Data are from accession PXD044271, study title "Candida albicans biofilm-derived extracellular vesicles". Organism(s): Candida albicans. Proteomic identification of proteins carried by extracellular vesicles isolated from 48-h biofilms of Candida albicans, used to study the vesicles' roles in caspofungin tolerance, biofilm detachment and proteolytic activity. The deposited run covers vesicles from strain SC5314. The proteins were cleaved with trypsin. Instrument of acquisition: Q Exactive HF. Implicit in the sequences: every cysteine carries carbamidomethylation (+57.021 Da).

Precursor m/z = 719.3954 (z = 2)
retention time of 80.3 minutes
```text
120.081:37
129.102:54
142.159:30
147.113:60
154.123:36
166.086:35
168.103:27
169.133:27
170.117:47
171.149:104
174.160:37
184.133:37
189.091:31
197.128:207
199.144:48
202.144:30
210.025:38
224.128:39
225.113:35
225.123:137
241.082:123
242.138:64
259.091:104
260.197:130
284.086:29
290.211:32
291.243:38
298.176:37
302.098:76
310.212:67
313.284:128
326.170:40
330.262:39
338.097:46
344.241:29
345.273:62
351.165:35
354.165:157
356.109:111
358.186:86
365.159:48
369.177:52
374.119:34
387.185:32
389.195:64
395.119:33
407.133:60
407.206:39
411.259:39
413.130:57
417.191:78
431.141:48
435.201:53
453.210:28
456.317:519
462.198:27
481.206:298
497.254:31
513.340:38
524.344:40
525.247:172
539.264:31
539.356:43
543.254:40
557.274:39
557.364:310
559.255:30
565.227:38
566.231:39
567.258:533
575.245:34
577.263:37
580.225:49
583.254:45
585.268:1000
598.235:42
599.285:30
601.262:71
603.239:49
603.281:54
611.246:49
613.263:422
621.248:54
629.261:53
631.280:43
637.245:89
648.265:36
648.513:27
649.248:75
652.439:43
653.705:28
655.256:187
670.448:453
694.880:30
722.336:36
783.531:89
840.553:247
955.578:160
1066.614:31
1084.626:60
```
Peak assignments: 147.113 is y1, 260.197 is y2, 456.317 is y4, 557.364 is y5, 670.448 is y6, 783.531 is y7, 840.553 is y8, 955.578 is y9, 1084.626 is y10, 225.123 is b2, 354.165 is b3, 598.235 is b5, 655.256 is b6, 129.102 is y1-H2O, 539.356 is y5-H2O, 652.439 is y6-H2O, 1066.614 is y10-H2O, 580.225 is b5-H2O, 637.245 is b6-H2O, 197.128 is a2, 326.170 is a3, 284.086 is internal EDG-H2O, 298.176 is internal TPV, 302.098 is internal EDG, 310.212 is internal PVL, 356.109 is internal EED-H2O, 374.119 is internal EED, 411.259 is internal ITPV, 431.141 is internal EEDG
ID: (-17.03)-QLEEDGIITPVLK
Chance of being right: 99%
Error: -0.0 ppm | Share of listed intensity explained: 39% | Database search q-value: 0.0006 | From protein: Small ribosomal subunit protein eS25 (RPS25B, A0A1D8PNQ6) | Residues: 82-94 | Residues the ladder does not order: Q1-L2, P10-V11